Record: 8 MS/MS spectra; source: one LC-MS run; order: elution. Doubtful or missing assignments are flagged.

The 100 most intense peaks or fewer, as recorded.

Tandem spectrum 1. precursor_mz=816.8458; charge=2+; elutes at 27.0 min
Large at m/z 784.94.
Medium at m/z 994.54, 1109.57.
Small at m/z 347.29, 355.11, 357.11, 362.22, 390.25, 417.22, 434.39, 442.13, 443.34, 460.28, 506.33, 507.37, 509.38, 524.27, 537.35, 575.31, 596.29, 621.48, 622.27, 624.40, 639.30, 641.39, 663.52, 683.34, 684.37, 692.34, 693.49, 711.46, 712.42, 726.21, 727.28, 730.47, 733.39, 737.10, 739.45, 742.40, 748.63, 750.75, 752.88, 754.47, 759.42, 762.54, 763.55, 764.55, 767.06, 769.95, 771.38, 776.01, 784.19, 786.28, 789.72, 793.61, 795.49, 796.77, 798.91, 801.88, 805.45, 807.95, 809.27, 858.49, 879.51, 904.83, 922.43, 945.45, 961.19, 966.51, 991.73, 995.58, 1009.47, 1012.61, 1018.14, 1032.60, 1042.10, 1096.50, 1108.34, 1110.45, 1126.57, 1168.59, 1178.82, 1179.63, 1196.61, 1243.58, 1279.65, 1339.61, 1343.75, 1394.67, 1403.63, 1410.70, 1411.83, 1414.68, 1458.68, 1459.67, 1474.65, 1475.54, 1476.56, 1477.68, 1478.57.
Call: (tmt)-C(cam)FSSPADDSM(ox)DR
Match confidence: very strong
PTMs: a TMT 6/10/11-plex tag on the N-terminus, carbamidomethylation on C1 and oxidation on M10
Elemental formula: C62[13C]4H102N17[15N]O26S2
Share of listed intensity explained: 21%
Cleavages seen: 4 of 11
Protein's organism: Homo sapiens
Precursor neutral mass: 1631.677 Da
Stretches of unproven order: C1-S4, P5-D7, S9-D11
Identified fragments: 524.27 -> y4; 639.30 -> y5; 711.46 -> b4; 994.54 -> b7; 1109.57 -> b8; 1458.68 -> b11; 807.95 -> parent-H2O²⁺; 712.42 -> b4 iso1; 995.58 -> b7 iso1; 1110.45 -> b8 iso1; 1459.67 -> b11 iso1

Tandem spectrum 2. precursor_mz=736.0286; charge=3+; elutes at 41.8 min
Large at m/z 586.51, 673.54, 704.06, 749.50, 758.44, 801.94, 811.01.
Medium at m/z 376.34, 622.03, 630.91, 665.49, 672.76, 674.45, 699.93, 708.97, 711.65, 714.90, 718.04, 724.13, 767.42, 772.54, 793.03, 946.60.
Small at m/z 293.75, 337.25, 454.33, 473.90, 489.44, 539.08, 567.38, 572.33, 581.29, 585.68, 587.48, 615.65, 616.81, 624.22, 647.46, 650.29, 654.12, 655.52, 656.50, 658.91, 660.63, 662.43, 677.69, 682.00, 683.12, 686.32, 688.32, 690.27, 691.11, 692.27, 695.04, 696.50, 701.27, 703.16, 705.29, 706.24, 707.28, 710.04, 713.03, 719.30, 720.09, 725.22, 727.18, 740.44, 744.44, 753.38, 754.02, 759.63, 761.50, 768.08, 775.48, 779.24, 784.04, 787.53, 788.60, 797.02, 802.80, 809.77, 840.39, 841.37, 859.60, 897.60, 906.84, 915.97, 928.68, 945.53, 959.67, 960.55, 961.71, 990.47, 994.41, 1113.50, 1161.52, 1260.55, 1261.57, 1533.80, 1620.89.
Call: NHSDSSTSESEVSSVSPLK(tmt)
Match confidence: very strong
PTMs: a TMT 6/10/11-plex tag on K19
Elemental formula: C87[13C]4H149N24[15N]O38
Share of listed intensity explained: 67%
Cleavages seen: 8 of 18
Protein's organism: Homo sapiens
Precursor neutral mass: 2205.064 Da
Stretches of unproven order: N1-E11
Identified fragments: 376.34 -> y1; 489.44 -> y2; 586.51 -> y3; 293.75 -> y3²⁺; 673.54 -> y4; 337.25 -> y4²⁺; 772.54 -> y5; 859.60 -> y6; 946.60 -> y7; 1161.52 -> b11; 581.29 -> b11²⁺; 1260.55 -> b12; 630.91 -> b12²⁺; 718.04 -> b14²⁺; 1533.80 -> b15; 767.42 -> b15²⁺; 811.01 -> b16²⁺; 915.97 -> b18²⁺; 656.50 -> y4-NH3; 572.33 -> b11-H2O²⁺; 665.49 -> b13-H2O²⁺; 708.97 -> b14-H2O²⁺; 758.44 -> b15-H2O²⁺; 801.94 -> b16-H2O²⁺; 587.48 -> y3 iso1; 1261.57 -> b12 iso1

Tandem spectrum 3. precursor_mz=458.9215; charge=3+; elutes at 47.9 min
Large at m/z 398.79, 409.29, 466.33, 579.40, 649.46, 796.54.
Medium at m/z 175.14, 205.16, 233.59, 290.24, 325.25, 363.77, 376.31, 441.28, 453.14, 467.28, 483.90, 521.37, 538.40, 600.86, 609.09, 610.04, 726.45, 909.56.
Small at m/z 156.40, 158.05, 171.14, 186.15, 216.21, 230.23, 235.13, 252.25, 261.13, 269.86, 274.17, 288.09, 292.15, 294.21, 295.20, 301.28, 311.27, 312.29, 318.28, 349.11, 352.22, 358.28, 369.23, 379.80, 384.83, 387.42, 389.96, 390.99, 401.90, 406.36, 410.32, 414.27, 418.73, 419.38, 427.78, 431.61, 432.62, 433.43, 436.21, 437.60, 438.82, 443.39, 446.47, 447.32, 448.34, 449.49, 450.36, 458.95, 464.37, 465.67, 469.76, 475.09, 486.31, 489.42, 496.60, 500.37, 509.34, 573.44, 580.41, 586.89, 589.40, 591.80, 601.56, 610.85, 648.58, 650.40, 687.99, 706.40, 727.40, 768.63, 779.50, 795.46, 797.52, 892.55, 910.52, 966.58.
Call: (tmt)-AYGQFIGPHR
Match confidence: very strong
PTMs: a TMT 6/10/11-plex tag on the N-terminus
Elemental formula: C61[13C]4H96N17[15N]O15
Share of listed intensity explained: 82%
Cleavages seen: 9 of 9
Protein's organism: Homo sapiens
Precursor neutral mass: 1373.743 Da
Stretches of unproven order: none
Identified fragments: 175.14 -> y1; 312.29 -> y2; 409.29 -> y3; 205.16 -> y3²⁺; 466.33 -> y4; 233.59 -> y4²⁺; 579.40 -> y5; 290.24 -> y5²⁺; 726.45 -> y6; 363.77 -> y6²⁺; 301.28 -> b1; 464.37 -> b2; 521.37 -> b3; 649.46 -> b4; 796.54 -> b5; 398.79 -> b5²⁺; 909.56 -> b6; 483.90 -> b7²⁺; 600.86 -> b9²⁺; 779.50 -> b5-NH3; 389.96 -> b5-H2O²⁺; 453.14 -> parent-H2O³⁺; 410.32 -> y3 iso1; 467.28 -> y4 iso1; 580.41 -> y5 iso1; 650.40 -> b4 iso1; 727.40 -> y6 iso1; 797.52 -> b5 iso1; 910.52 -> b6 iso1

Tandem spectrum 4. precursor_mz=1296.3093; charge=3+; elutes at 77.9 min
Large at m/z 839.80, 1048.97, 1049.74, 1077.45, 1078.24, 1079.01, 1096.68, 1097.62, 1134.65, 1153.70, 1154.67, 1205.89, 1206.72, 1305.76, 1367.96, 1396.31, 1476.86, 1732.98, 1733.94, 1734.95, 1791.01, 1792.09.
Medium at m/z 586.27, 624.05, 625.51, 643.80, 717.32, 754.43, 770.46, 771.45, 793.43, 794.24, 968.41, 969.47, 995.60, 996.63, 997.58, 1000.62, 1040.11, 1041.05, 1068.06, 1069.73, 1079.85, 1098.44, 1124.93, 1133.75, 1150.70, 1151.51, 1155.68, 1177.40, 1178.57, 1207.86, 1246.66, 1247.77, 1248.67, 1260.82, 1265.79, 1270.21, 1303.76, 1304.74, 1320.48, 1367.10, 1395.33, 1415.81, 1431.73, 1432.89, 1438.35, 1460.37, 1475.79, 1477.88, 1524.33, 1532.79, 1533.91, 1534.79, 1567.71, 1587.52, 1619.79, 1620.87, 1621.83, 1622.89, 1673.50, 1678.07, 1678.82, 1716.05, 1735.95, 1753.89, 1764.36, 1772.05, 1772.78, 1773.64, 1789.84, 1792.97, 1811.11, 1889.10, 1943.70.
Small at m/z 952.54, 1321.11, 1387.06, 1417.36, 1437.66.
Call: (tmt)-GPPGSQSQQGPPQGSLGPPPQGGMQGPPGPQGQQN(deam)PAR as its M+1 isotope
Match confidence: moderate
Other possibilities: (tmt)-GPPGSQSQQGPPQGSLGPPPQGGMQGPPGPQGQQ(deam)NPAR as its M+1 isotope - very weak
Precursor neutral mass: 3885.906 Da (M+1 peak)
Identified fragments (first sequence): 586.27 -> y5; 1150.70 -> y11; 1247.77 -> y12; 1304.74 -> y13; 1620.87 -> y16; 1678.07 -> y17; 839.80 -> y17²⁺; 1000.62 -> y20²⁺; 1048.97 -> y21²⁺; 1077.45 -> y22²⁺; 1270.21 -> y26²⁺; 1367.10 -> y28²⁺; 1567.71 -> y32²⁺; 625.51 -> b5; 968.41 -> b8; 1096.68 -> b9; 1153.70 -> b10; 1475.79 -> b13; 1532.79 -> b14; 1619.79 -> b15; 1732.98 -> b16; 1789.84 -> b17; 1041.05 -> b20²⁺; 1320.48 -> b26²⁺; 1417.36 -> b28²⁺; 754.43 -> y7-NH3; 1415.81 -> y14-NH3; 1772.05 -> b17-H2O; 1133.75 -> b22²⁺ or y11-NH3; 1097.62 -> b9 iso1; 1248.67 -> y12 iso1; 1621.83 -> y16 iso1

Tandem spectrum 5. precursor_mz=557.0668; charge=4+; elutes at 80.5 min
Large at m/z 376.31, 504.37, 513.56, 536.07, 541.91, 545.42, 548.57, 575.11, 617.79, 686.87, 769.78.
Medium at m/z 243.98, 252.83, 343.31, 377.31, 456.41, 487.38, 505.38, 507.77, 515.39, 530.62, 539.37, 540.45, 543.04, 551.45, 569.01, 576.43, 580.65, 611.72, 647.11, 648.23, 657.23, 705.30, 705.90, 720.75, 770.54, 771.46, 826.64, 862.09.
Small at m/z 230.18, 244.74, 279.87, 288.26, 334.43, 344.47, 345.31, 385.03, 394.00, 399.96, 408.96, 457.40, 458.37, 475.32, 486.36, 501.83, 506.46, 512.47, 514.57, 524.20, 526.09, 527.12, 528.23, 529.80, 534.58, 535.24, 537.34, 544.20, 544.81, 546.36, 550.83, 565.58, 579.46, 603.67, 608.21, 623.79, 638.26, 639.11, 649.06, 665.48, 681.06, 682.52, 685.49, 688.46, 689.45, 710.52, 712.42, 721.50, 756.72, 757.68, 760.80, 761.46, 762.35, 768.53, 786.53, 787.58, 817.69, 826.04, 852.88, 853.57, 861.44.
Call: (tmt)-LITQTFSHHN(deam)QLAQK(tmt)
Match confidence: moderate
Other possibilities: (tmt)-LITQTFSHHNQ(deam)LAQK(tmt) - very weak
Protein's organism: Homo sapiens
Precursor neutral mass: 2224.238 Da
Identified fragments (first sequence): 376.31 -> y1; 504.37 -> y2; 688.46 -> y4; 647.11 -> y9²⁺; 720.75 -> y10²⁺; 343.31 -> b1; 456.41 -> b2; 685.49 -> b4; 786.53 -> b5; 648.23 -> b9²⁺; 769.78 -> b11²⁺; 513.56 -> b11³⁺; 617.79 -> b14³⁺; 539.37 -> b3-H2O; 575.11 -> y3 or b13³⁺; 377.31 -> y1 iso1; 505.38 -> y2 iso1; 689.45 -> y4 iso1; 787.58 -> b5 iso1

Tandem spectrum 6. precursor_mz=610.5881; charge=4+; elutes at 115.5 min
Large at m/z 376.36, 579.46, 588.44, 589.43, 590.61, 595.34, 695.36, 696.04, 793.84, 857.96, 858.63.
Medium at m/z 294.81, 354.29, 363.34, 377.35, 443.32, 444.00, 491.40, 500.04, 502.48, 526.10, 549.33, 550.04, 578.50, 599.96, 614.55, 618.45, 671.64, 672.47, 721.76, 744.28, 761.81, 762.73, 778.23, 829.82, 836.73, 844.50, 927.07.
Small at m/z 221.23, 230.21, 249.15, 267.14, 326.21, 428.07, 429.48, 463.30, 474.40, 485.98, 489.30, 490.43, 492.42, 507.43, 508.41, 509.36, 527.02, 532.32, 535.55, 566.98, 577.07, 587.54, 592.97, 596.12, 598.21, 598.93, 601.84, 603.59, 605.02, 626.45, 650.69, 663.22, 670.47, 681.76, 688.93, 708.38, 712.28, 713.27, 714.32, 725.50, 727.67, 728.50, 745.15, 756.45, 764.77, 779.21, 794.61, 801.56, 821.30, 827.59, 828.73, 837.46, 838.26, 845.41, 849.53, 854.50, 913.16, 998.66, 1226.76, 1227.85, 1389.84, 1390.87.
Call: (tmt)-RELQELVQ(deam)YPVEHPDK(tmt)
Match confidence: strong
PTMs: a TMT 6/10/11-plex tag on the N-terminus, deamidation on Q8 and a TMT 6/10/11-plex tag on K16
Elemental formula: C104[13C]8H177N25[15N]2O33
Share of listed intensity explained: 40%
Cleavages seen: 12 of 15
Protein's organism: Homo sapiens
Precursor neutral mass: 2438.323 Da
Stretches of unproven order: R1-Q4
Identified fragments: 376.36 -> y1; 491.40 -> y2; 588.44 -> y3; 294.81 -> y3²⁺; 725.50 -> y4; 363.34 -> y4²⁺; 854.50 -> y5; 526.10 -> y7²⁺; 721.76 -> y10²⁺; 778.23 -> y11²⁺; 756.45 -> b4; 443.32 -> b5²⁺; 998.66 -> b6; 500.04 -> b6²⁺; 549.33 -> b7²⁺; 1226.76 -> b8; 1389.84 -> b9; 695.36 -> b9²⁺; 744.28 -> b10²⁺; 793.84 -> b11²⁺; 857.96 -> b12²⁺; 377.35 -> y1 iso1; 492.42 -> y2 iso1; 589.43 -> y3 iso1

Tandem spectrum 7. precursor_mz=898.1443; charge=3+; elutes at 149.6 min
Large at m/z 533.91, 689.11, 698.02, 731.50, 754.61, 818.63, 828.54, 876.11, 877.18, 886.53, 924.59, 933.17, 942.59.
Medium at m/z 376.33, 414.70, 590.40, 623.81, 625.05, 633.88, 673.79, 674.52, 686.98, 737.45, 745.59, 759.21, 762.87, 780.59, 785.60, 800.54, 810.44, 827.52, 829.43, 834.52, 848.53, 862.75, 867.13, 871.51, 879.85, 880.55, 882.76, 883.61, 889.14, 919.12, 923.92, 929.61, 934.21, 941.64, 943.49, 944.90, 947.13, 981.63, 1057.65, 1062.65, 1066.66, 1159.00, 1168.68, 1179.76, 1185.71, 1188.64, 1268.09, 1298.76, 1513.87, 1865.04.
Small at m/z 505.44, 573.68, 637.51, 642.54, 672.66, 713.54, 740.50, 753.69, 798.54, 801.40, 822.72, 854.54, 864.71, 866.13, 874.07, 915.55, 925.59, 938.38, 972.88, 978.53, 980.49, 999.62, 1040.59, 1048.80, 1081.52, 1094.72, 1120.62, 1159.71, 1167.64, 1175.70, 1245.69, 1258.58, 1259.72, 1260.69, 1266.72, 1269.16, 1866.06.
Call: (tmt)-LSQLEEHLSQLQDNPPQ(deam)EK(tmt)
Match confidence: strong
PTMs: a TMT 6/10/11-plex tag on the N-terminus, deamidation on Q17 and a TMT 6/10/11-plex tag on K19
Elemental formula: C111[13C]8H192N28[15N]2O40
Share of listed intensity explained: 63%
Cleavages seen: 14 of 18
Protein's organism: Homo sapiens
Precursor neutral mass: 2691.411 Da
Stretches of unproven order: S2-E5, P16-Q17
Identified fragments: 376.33 -> y1; 505.44 -> y2; 731.50 -> y4; 828.54 -> y5; 414.70 -> y5²⁺; 942.59 -> y6; 1057.65 -> y7; 1185.71 -> y8; 1298.76 -> y9; 1513.87 -> y11; 882.76 -> y13²⁺; 947.13 -> y14²⁺; 1175.70 -> y18²⁺; 800.54 -> b5; 929.61 -> b6; 1066.66 -> b7; 533.91 -> b7²⁺; 1179.76 -> b8; 590.40 -> b8²⁺; 1266.72 -> b9; 633.88 -> b9²⁺; 698.02 -> b10²⁺; 754.61 -> b11²⁺; 818.63 -> b12²⁺; 876.11 -> b13²⁺; 1865.04 -> b14; 933.17 -> b14²⁺; 981.63 -> b15²⁺; 1094.72 -> b17²⁺; 1159.00 -> b18²⁺; 713.54 -> y4-H2O; 1040.59 -> y7-NH3; 1167.64 -> y8-H2O; 1168.68 -> y8-NH3; 689.11 -> b10-H2O²⁺; 867.13 -> b13-H2O²⁺; 801.40 -> b5 iso1; 829.43 -> y5 iso1; 943.49 -> y6 iso1; 1866.06 -> b14 iso1

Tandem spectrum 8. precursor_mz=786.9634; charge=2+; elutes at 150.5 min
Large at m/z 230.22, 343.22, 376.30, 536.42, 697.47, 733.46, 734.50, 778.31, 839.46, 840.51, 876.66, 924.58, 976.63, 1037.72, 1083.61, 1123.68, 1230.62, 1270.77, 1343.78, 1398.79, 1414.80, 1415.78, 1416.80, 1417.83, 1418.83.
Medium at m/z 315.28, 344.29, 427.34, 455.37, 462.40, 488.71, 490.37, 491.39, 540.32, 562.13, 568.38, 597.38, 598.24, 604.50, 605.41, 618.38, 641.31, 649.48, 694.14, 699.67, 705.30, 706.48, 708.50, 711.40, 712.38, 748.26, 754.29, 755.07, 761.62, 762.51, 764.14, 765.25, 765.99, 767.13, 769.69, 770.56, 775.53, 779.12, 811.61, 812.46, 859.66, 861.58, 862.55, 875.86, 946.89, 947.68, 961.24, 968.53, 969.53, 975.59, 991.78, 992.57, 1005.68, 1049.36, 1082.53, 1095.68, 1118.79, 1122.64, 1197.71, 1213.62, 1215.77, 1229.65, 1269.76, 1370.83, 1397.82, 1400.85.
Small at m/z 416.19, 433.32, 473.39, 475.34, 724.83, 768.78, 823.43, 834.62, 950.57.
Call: (tmt)-PQLENLLC(cam)K(tmt)
Match confidence: very strong
PTMs: a TMT 6/10/11-plex tag on the N-terminus, carbamidomethylation on C8 and a TMT 6/10/11-plex tag on K9
Elemental formula: C64[13C]8H123N15[15N]2O19S
Share of listed intensity explained: 24%
Cleavages seen: 7 of 8
Protein's organism: Homo sapiens
Precursor neutral mass: 1571.912 Da
Stretches of unproven order: P1-Q2
Identified fragments: 376.30 -> y1; 536.42 -> y2; 649.48 -> y3; 762.51 -> y4; 876.66 -> y5; 1005.68 -> y6; 1118.79 -> y7; 455.37 -> b2; 568.38 -> b3; 697.47 -> b4; 811.61 -> b5; 924.58 -> b6; 1037.72 -> b7; 1197.71 -> b8; 859.66 -> y5-NH3; 427.34 -> a2; 540.32 -> a3; 778.31 -> parent-H2O²⁺; 812.46 -> b5 iso1

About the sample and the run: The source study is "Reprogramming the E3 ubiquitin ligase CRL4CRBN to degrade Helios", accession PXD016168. Origin (species): Homo sapiens. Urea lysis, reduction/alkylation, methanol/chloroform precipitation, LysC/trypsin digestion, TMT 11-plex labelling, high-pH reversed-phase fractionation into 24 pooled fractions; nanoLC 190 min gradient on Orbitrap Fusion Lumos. Sample details: run type: fraction series; strain: Jurkat; material: cells; health: T-cell acute lymphoblastic leukemia cell line; time: 4 hours; tmt channels: vehicle (DMSO) x3, ALV1 1 µM, ALV2 1 µM; fraction: 20. The digest was prepared with trypsin. Instrument and fragmentation method: Orbitrap Fusion Lumos, CID. MS2 resolution: low (0.5 m/z tolerance).